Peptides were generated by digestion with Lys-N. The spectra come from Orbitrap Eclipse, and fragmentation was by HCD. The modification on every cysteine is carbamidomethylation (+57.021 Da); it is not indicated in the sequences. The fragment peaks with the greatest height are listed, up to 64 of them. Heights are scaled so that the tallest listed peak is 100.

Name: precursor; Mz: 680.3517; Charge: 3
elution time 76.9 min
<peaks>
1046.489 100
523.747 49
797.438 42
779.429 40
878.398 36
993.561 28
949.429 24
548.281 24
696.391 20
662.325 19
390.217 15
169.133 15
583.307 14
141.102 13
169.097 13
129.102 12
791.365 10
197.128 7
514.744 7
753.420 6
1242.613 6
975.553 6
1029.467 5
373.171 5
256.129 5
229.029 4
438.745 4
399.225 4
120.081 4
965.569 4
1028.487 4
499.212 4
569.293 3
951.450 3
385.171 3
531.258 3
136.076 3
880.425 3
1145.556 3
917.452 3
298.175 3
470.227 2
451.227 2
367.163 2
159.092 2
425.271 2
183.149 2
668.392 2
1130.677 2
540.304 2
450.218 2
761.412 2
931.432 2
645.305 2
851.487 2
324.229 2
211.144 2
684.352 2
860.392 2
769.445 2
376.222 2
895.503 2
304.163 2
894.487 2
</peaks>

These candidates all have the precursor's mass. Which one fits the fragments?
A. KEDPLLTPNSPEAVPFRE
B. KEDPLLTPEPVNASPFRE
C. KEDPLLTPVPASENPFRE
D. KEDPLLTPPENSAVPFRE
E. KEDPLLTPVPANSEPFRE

Answer: C

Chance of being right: 0.99
Ion assignments: immonium F 120.081, int. PA-CO 141.102, int. PA 169.097, int. PV-CO 169.133, int. PL-CO 183.149, int. PV 197.128, int. PL 211.144, int. PAS 256.129, int. TPV 298.175, y_2 304.163, int. PLL 324.229, b_3 373.171, int. PASE 385.171, b_7-H2O 2+ 390.217, b_7 2+ 399.225, int. PLLT 425.271, b_8-H2O 2+ 438.745, y_3 451.227, b_4 470.227, int. PASEN 499.212, y_9-H2O 2+ 514.744, y_9 2+ 523.747, y_4-NH3 531.258, y_4 548.281, b_5 583.307, y_5 662.325, a_6 668.392, b_6 696.391, a_7 769.445, b_7-H2O 779.429, y_6 791.365, b_7 797.438, y_7-H2O 860.392, y_7 878.398, b_8 894.487, y_8-H2O 931.432, y_8 949.429, a_9 965.569, b_9-H2O 975.553, b_9 993.561, y_9-H2O 1028.487, y_9-NH3 1029.467, y_9 1046.489, y_10 1145.556, y_11 1242.613